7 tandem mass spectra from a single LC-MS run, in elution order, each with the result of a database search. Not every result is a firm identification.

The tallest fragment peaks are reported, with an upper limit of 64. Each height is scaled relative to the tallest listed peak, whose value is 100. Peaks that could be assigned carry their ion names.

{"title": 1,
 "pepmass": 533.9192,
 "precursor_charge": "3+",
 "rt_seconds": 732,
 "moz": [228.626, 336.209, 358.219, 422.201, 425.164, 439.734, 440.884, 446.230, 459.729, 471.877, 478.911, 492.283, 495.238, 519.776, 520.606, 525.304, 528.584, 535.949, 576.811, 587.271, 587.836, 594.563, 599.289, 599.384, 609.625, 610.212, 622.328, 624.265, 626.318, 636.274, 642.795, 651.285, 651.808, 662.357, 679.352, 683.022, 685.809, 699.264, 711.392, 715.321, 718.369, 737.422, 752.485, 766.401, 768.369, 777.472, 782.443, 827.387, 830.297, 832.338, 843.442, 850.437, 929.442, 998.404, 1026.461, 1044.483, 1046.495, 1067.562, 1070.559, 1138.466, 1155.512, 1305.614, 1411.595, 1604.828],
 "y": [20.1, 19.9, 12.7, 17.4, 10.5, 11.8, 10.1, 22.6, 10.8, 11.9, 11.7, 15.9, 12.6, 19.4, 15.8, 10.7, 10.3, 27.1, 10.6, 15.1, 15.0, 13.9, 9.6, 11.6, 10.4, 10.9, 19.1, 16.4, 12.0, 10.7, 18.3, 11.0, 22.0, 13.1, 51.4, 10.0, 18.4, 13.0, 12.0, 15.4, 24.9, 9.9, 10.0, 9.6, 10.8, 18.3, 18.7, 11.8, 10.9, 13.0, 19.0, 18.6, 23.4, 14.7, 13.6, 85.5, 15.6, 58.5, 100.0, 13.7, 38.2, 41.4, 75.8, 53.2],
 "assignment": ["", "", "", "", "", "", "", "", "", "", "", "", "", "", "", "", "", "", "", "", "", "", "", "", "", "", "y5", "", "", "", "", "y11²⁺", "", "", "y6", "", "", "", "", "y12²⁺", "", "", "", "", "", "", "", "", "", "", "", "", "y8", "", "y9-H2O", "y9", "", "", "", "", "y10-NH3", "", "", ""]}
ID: LGQEQDSYGGKFDR
Chance of being right: 0.90
Other possibilities: -
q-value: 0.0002; Organism: Homo sapiens

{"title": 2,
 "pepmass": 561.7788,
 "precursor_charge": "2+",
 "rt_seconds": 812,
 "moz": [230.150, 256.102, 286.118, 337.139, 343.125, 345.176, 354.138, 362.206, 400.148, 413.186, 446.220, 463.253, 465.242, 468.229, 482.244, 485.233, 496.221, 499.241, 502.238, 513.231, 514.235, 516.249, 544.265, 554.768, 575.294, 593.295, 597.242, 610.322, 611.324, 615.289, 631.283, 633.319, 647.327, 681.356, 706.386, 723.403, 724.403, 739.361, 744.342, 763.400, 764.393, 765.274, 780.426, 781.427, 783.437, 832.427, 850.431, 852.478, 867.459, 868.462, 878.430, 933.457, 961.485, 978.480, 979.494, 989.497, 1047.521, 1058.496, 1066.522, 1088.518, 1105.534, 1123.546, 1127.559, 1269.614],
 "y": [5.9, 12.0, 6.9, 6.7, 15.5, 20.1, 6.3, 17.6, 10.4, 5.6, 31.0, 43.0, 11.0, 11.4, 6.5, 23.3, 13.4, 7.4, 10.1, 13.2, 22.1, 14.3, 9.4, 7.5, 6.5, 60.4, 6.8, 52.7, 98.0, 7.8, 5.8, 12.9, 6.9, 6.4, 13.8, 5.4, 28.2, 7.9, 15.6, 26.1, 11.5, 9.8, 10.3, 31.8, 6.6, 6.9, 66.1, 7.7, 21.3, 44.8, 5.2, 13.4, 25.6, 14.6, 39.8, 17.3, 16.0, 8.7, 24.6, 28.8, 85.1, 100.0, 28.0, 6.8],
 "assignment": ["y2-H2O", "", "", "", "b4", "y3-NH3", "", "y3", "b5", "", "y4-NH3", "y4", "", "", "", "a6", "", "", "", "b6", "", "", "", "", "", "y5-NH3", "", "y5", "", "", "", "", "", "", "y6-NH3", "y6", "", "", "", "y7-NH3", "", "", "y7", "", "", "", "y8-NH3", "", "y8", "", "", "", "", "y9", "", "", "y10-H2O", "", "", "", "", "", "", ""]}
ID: GSE[Dehydrated]SGIFTNTK
Chance of being right: 0.50
Other possibilities: GS[Dehydrated]ESGIFTNTK 0.35
Organism: Homo sapiens

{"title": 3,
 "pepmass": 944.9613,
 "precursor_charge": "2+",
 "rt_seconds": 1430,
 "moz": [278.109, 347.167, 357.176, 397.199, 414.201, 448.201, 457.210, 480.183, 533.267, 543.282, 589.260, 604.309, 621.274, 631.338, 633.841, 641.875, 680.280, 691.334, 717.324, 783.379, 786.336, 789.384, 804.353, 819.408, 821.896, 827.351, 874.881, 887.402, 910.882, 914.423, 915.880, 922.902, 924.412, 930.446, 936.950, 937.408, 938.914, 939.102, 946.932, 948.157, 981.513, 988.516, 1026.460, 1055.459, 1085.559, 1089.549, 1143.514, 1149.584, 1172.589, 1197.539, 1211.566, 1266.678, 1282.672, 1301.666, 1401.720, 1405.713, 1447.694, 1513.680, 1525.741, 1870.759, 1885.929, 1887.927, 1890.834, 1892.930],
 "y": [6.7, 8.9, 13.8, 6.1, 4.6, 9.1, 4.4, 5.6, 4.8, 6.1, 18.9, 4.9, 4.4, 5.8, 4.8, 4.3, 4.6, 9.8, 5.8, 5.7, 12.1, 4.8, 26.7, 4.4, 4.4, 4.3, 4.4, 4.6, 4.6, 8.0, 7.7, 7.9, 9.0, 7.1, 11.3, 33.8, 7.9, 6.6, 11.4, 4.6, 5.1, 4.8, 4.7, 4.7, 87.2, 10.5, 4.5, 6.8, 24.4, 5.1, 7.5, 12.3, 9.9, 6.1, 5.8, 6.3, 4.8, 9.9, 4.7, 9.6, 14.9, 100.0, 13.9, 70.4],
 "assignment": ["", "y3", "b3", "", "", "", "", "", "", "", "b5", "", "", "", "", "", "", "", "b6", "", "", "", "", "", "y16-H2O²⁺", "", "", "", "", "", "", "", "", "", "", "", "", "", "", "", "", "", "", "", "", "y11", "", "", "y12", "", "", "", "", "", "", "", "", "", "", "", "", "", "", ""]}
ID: DIQMTQT[Dehydrated]PSSLSASLGDR
Chance of being right: 0.35
Other possibilities: -

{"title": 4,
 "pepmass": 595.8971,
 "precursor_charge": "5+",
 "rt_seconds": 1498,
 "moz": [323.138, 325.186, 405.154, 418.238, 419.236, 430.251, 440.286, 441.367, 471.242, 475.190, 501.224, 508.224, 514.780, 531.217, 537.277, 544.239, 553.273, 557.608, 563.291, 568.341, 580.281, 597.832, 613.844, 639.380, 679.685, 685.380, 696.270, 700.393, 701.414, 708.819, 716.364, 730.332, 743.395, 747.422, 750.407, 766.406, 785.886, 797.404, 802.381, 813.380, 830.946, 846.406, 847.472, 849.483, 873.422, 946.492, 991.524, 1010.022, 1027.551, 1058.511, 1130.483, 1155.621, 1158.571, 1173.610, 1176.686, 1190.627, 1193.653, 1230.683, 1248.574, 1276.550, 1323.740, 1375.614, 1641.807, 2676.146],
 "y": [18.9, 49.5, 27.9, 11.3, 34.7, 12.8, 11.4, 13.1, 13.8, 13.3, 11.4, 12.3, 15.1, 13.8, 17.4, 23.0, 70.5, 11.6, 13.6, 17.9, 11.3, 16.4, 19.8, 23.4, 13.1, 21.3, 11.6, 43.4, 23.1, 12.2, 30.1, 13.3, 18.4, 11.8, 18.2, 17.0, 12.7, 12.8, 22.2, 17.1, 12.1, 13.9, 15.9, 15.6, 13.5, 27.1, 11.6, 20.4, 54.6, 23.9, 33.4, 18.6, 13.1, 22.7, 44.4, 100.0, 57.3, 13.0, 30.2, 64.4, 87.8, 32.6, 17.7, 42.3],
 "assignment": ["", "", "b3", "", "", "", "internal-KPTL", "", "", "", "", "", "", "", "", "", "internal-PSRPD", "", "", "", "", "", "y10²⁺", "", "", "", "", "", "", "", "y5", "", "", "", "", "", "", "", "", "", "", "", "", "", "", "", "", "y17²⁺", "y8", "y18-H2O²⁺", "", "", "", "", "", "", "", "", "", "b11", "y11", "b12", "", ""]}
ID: C[Carbamidomethyl]PFPSRPDN[Deamidated]GFVNYPAKPTLYYKDK
Chance of being right: 0.85
Other possibilities: -
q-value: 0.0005; Organism: Homo sapiens

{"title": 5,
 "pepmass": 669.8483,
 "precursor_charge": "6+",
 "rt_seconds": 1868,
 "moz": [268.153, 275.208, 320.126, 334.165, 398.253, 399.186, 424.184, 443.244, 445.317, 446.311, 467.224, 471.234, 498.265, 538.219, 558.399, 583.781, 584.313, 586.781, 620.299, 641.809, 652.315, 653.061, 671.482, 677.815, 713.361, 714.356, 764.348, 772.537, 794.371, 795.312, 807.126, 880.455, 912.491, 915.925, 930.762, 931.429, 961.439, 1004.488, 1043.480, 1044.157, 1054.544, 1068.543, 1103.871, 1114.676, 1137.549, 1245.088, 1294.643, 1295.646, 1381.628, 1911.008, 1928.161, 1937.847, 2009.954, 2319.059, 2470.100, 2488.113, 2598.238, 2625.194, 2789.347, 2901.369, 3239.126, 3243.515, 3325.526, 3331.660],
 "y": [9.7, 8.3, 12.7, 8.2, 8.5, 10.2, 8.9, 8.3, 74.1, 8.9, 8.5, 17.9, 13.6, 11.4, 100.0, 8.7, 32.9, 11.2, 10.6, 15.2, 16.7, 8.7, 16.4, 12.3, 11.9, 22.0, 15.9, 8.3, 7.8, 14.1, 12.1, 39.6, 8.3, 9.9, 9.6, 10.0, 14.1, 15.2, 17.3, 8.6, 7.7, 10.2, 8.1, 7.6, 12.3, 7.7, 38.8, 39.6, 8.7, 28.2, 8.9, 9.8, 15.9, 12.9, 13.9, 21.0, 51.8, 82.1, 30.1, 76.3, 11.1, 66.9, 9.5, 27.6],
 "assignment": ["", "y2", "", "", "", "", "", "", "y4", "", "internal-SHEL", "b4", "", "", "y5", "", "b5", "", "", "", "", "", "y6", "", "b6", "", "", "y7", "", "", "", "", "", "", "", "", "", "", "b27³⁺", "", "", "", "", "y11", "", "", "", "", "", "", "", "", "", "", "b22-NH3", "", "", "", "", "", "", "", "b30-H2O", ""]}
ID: SFVHLEPMSHELPC[Carbamidomethyl]GHTQTVQAHYILN[Deamidated]GGTLLGLKK
Chance of being right: 0.70
Other possibilities: SFVHLEPMSHELPC[Carbamidomethyl]GHTQTVQAHYILNGGTLLGLKK with an M+1 precursor 0.15
Organism: Homo sapiens

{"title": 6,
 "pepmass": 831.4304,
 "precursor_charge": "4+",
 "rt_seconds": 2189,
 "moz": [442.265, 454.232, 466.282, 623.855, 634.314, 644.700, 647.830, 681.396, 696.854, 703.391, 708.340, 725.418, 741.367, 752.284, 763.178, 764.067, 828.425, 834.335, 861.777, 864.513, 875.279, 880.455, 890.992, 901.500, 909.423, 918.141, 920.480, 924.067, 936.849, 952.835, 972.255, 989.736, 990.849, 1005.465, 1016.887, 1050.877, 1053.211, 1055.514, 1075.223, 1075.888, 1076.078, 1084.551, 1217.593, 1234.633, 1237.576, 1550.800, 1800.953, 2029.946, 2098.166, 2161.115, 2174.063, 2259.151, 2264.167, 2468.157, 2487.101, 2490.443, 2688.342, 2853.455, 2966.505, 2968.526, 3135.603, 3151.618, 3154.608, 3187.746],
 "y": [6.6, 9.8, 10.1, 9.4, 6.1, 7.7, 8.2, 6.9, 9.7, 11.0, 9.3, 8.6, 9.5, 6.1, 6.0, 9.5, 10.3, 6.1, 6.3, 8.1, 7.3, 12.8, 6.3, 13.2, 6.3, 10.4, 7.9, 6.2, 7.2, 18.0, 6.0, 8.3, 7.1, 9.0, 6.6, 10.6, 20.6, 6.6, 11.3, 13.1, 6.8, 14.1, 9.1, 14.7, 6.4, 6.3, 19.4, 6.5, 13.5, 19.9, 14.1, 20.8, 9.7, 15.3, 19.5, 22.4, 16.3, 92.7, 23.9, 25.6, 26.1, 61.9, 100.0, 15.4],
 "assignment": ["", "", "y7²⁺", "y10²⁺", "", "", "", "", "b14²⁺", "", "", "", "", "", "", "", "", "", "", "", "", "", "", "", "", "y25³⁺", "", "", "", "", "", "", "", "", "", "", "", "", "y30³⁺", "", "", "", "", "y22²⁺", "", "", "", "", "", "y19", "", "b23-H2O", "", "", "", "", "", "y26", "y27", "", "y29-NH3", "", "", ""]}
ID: VADALTNAVAHVDDMPNALSALSDLH[Carbamidomethyl]AHKLR
Chance of being right: 0.15
Other possibilities: VADALTNAVAHVDDMPNALSALSDLHAH[Carbamidomethyl]KLR 0.15; VADALTNAVAHVDDMPNALSALSDLHAHK[Carbamidomethyl]LR 0.10

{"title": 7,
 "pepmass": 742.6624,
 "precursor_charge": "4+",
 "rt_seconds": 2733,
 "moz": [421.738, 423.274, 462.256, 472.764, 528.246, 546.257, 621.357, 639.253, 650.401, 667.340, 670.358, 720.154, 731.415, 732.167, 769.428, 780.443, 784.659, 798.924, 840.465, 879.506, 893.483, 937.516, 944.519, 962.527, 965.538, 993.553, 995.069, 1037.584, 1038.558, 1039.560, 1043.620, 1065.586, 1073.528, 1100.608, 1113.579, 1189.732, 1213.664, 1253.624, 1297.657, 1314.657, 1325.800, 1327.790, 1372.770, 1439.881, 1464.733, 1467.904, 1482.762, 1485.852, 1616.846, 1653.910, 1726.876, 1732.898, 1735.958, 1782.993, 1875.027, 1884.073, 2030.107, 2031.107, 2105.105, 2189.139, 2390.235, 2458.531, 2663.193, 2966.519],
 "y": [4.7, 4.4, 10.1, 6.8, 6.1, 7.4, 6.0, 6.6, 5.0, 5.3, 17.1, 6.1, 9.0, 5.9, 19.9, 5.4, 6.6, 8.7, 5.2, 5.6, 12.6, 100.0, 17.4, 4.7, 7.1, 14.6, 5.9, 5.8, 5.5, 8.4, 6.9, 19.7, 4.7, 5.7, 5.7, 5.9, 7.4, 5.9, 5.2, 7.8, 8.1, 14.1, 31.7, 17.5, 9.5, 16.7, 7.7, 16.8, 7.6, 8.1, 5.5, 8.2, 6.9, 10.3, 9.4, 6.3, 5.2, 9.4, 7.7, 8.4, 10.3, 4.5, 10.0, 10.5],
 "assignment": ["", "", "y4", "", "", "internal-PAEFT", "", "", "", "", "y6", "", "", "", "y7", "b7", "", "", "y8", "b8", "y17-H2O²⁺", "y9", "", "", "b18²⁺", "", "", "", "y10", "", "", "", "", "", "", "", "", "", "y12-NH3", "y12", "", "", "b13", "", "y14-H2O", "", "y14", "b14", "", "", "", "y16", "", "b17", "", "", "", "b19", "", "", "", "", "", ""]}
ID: LLSHCLLVTLAAHLPAEFTPAVHASLDK
Chance of being right: 0.90
Other possibilities: -
Organism: Homo sapiens

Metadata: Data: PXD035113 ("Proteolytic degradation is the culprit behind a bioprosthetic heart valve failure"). Taxon: Homo sapiens. Protease: trypsin. Instrument for these spectra: maXis.